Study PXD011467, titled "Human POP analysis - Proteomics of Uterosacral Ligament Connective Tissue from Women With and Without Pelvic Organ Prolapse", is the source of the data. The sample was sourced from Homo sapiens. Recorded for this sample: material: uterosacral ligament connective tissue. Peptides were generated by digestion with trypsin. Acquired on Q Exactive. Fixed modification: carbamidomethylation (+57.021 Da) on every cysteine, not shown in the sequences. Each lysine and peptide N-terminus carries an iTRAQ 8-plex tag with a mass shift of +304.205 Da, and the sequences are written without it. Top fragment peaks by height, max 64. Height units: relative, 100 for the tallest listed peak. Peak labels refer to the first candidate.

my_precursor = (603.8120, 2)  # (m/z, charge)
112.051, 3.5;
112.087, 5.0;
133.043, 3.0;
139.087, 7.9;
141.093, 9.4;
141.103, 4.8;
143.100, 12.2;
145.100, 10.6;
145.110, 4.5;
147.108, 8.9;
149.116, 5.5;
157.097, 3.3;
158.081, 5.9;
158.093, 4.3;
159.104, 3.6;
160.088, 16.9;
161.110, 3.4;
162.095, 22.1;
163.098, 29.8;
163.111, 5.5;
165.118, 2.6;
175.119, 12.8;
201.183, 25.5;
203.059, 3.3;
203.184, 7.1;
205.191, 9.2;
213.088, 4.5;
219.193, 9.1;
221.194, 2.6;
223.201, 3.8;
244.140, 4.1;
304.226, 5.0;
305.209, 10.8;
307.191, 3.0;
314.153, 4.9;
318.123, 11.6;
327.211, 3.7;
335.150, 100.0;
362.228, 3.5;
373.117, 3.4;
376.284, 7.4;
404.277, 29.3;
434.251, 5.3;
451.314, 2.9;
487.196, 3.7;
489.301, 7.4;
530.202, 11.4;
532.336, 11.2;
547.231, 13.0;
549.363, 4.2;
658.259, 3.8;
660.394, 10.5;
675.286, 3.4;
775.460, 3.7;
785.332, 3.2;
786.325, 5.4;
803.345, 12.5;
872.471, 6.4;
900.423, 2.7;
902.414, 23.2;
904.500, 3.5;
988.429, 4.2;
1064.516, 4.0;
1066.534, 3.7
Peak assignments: 175.119 y1, 335.150 y2, 547.231 y4, 675.286 y5, 803.345 y6, 404.277 b1, 532.336 b2, 660.394 b3, 872.471 b5, 158.093 y1-NH3, 318.123 y2-NH3, 530.202 y4-NH3, 658.259 y5-NH3, 785.332 y6-H2O, 786.325 y6-NH3, 376.284 a1, 213.088 internal PD, 373.117 internal PDC, 112.087 immonium R-NH3, 133.043 immonium C(cam), 305.209 whole tag
Candidate: VQQPDCR
Est. probability: 0.98
Other contenders: nothing close
Modifications: only the fixed ones | Chemical formula: C42[13C]7H83N16[15N]O16S | Monoisotopic mass: 1205.6130 Da | Precursor mass error: -2.9 ppm | Explained intensity: 47% | Cleavages seen: 5 of 6 | Measured neutral mass: 1205.609 Da | Residues the ladder does not order: P4-D5